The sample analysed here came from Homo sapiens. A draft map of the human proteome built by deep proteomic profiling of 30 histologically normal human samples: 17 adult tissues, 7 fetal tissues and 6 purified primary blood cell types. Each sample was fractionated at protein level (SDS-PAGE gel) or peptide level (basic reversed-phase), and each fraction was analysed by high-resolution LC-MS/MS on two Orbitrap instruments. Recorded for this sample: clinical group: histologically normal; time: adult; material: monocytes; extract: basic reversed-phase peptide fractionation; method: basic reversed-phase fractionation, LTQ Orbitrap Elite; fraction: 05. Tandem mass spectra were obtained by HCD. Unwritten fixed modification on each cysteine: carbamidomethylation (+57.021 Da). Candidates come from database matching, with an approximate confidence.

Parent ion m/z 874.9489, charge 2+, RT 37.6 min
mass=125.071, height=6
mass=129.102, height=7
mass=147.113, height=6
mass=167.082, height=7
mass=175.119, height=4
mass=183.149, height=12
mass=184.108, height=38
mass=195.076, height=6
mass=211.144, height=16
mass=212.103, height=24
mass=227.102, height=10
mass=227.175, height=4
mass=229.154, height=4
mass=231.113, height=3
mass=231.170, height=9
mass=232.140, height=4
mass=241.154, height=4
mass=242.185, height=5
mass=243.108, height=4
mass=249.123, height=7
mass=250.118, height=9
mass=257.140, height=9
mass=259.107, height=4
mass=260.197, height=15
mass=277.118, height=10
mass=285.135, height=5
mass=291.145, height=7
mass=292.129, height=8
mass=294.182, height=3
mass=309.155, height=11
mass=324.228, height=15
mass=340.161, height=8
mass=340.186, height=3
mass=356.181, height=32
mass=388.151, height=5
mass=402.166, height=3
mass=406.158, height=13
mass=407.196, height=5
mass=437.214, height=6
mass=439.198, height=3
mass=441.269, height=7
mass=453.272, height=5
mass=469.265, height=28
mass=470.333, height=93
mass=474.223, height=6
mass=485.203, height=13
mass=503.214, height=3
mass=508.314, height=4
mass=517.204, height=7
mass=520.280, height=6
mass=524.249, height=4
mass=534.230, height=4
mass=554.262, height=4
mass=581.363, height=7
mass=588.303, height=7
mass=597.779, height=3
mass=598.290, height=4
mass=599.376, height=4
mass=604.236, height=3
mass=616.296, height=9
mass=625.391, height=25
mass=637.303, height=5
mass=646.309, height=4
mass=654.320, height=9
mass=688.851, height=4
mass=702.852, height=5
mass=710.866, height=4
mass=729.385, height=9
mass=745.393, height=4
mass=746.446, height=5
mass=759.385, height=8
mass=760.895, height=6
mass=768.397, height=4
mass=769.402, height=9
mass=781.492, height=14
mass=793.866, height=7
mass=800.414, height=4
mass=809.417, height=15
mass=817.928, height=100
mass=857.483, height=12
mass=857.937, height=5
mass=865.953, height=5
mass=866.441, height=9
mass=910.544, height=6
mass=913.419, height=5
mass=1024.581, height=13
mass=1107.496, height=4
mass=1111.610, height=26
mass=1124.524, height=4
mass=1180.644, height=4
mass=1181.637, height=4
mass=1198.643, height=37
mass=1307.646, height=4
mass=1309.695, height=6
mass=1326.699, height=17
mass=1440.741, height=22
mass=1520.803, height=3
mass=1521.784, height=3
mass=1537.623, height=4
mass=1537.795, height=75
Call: NPPNQSSNERPPSLLV
Probability correct: 99%
Precursor mass error: -1.2 ppm | Bonds covered: 10 of 15
Ion assignments: [(231.170, "y2"), (625.391, "y6"), (781.492, "y7"), (1024.581, "y9"), (1111.610, "y10"), (1198.643, "y11"), (1326.699, "y12"), (1440.741, "y13"), (1537.795, "y14"), (769.402, "y14^2+"), (817.928, "y15^2+"), (212.103, "b2"), (309.155, "b3"), (760.895, "y14-NH3^2+"), (809.417, "y15-NH3^2+"), (195.076, "b2-NH3"), (291.145, "b3-H2O"), (292.129, "b3-NH3"), (534.230, "b5-NH3"), (184.108, "a2"), (866.441, "prec-NH3^2+"), (227.175, "internal LL"), (243.108, "internal NQ"), (340.161, "internal PNQ"), (437.214, "internal PPNQ"), (508.314, "internal PPSLL"), (524.249, "internal PPNQS")]